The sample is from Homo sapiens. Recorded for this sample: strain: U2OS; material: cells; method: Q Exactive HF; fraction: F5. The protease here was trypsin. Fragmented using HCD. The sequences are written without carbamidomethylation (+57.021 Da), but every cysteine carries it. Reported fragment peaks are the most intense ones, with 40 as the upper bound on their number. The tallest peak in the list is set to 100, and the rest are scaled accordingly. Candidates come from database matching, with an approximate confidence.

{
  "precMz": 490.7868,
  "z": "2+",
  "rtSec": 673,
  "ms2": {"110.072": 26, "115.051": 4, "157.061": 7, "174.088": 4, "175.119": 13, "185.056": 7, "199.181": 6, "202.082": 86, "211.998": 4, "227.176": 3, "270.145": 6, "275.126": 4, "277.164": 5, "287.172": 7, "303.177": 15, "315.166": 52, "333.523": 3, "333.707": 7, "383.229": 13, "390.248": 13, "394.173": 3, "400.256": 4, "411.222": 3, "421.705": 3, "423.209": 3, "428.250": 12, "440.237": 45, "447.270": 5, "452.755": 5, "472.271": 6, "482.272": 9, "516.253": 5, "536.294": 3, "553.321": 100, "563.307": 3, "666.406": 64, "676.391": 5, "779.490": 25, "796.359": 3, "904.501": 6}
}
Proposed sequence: SNLIIHQR
Confidence in the match: low
Competing matches: SNLILHQR (low); SNLLLHQR (very low)
Measured neutral mass: 979.559 Da
Marked peaks, taking the likeliest candidate: {"y1": 175.119, "y2": 303.177, "y3": 440.237, "y4": 553.321, "y4^2+": 277.164, "y5": 666.406, "y5^2+": 333.707, "y6": 779.490, "y6^2+": 390.248, "y7^2+": 447.270, "b2": 202.082, "b3": 315.166, "b4": 428.250, "y3-NH3": 423.209, "y4-NH3": 536.294, "b2-NH3": 185.056, "b4-NH3": 411.222, "a2": 174.088, "a3": 287.172, "a4": 400.256, "precursor-NH3^2+": 482.272, "LI-CO internal": 199.181, "LI internal": 227.176, "immonium H": 110.072}